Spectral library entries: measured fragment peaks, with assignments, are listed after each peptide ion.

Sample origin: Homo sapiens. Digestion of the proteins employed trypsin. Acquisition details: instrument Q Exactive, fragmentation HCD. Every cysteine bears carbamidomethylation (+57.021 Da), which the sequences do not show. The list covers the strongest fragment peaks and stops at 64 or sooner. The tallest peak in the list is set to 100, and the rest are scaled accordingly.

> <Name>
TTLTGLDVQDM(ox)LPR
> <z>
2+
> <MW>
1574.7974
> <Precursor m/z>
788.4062
110.07; 27 / 120.08; 32 / 127.09; 17 / 129.10; 19 / 130.09; 25 / 136.08; 57 / 143.12; 12 / 147.11; 14 /
157.10; 16 / 159.08; 14 / 159.09; 20 / 171.11; 20 / 175.11; 24 (a2) / 175.12; 27 (y1) / 183.11; 13 / 185.09; 74 (b2-H2O) /
187.14; 26 / 197.13; 14 / 201.12; 17 / 203.10; 49 (b2) / 212.10; 14 / 215.14; 35 / 244.09; 12 / 249.16; 13 /
254.15; 30 / 255.15; 15 (y2-NH3) / 272.17; 49 (y2) / 284.17; 13 / 286.14; 19 (int(GLD)) / 298.18; 56 (b3-H2O) / 316.19; 13 (b3) / 322.19; 21 /
343.16; 15 (int(DVQ)) / 385.26; 14 (y3) / 387.19; 18 / 438.24; 15 / 468.29; 49 (y4-CH4SO) / 525.34; 16 / 532.29; 30 (y4) / 540.29; 20 /
583.32; 18 (y5-CH4SO) / 630.29; 25 (y5-NH3) / 647.32; 28 (y5) / 653.38; 18 / 711.38; 43 (y6-CH4SO) / 745.31; 17 / 775.37; 50 (y6) / 810.45; 58 (y7-CH4SO) /
874.46; 48 / 919.52; 13 / 925.47; 98 (y8-CH4SO) / 975.40; 39 / 989.47; 81 (y8) / 1025.54; 20 / 1026.54; 21 / 1032.59; 13 /
1038.56; 25 (y9-CH4SO) / 1046.44; 34 / 1095.58; 100 (y10-CH4SO) / 1102.55; 23 (y9) / 1159.57; 68 (y10) / 1196.62; 81 (y11-CH4SO) / 1260.62; 46 (y11) / 1309.71; 20 (y12-CH4SO)
Certainty: 99%

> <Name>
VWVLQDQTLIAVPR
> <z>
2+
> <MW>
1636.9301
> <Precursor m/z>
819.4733
120.08; 13 / 127.09; 20 / 129.10; 5 / 130.06; 7 / 132.08; 4 / 136.08; 8 / 147.11; 5 / 157.10; 5 /
159.09; 16 (W immonium) / 159.11; 5 / 171.11; 5 (int(AV)) / 173.13; 4 / 175.12; 15 (y1) / 185.13; 4 (int(IA)) / 185.16; 7 (int(VL-CO)) / 187.09; 17 /
187.14; 4 (int(TL-CO)) / 201.12; 6 / 211.14; 6 / 213.09; 6 / 213.16; 5 (int(VL)) / 215.14; 6 (int(TL)) / 223.11; 4 / 233.09; 5 /
233.17; 5 / 241.13; 4 / 242.15; 9 (int(LQ)) / 243.13; 5 / 244.09; 9 (int(QD)) / 255.14; 11 (y2-NH3) / 258.16; 39 (a2) / 268.16; 5 (int(AVP)) /
270.11; 5 / 272.17; 39 (y2) / 284.12; 6 / 286.15; 100 (b2) / 341.22; 4 (int(VLQ)) / 371.24; 11 (y3) / 375.20; 8 / 385.22; 28 (b3) /
442.28; 24 (y4) / 508.25; 5 / 555.36; 16 (y5) / 596.30; 4 / 627.29; 4 / 668.44; 11 (y6) / 678.34; 6 / 769.49; 14 (y7) /
825.40; 9 / 880.53; 5 (y8-NH3) / 896.44; 10 / 897.56; 29 / 1009.52; 10 / 1012.57; 49 (y9) / 1047.51; 5 / 1048.51; 7 /
1123.61; 14 (y10-NH3) / 1124.57; 11 / 1140.63; 54 (y10) / 1162.59; 5 / 1252.60; 7 / 1253.72; 59 (y11) / 1352.79; 29 (y12) / 1382.64; 5
Certainty: 99%

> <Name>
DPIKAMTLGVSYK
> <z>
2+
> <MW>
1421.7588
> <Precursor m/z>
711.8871
101.07; 9 / 104.05; 7 (M immonium) / 110.07; 30 / 115.09; 7 / 120.08; 42 / 127.09; 6 / 129.10; 18 (y1-H2O) / 130.09; 8 (y1-NH3) /
136.08; 26 (Y immonium) / 143.12; 7 / 147.11; 12 (y1) / 155.08; 9 / 159.08; 7 / 159.09; 13 / 169.10; 6 / 171.11; 7 /
173.13; 6 / 175.12; 31 / 183.15; 10 / 185.09; 11 (a2) / 187.07; 6 / 199.18; 24 / 201.12; 12 / 211.14; 7 /
213.09; 38 (b2) / 215.14; 8 / 216.10; 6 / 217.08; 7 / 217.14; 7 / 226.12; 13 / 227.18; 11 / 229.12; 6 /
229.15; 26 / 243.13; 7 / 244.09; 8 / 272.16; 9 (int(TLG)) / 284.12; 45 / 326.17; 15 (b3) / 355.20; 12 / 369.21; 8 /
383.19; 14 / 397.21; 17 (y3) / 412.22; 6 / 416.26; 20 / 440.21; 9 / 458.27; 11 / 468.28; 10 / 525.30; 13 (b5) /
531.29; 8 / 553.30; 12 (y5) / 651.32; 6 / 676.38; 12 / 740.36; 9 (b7-NH3) / 757.38; 100 (b7) / 836.40; 9 / 870.47; 12 (b8) /
927.49; 76 (b9) / 972.48; 6 / 1026.55; 21 (b10) / 1066.50; 11 / 1097.59; 16 (y10) / 1137.60; 10 / 1195.54; 10 / 1212.62; 22
Certainty: 99%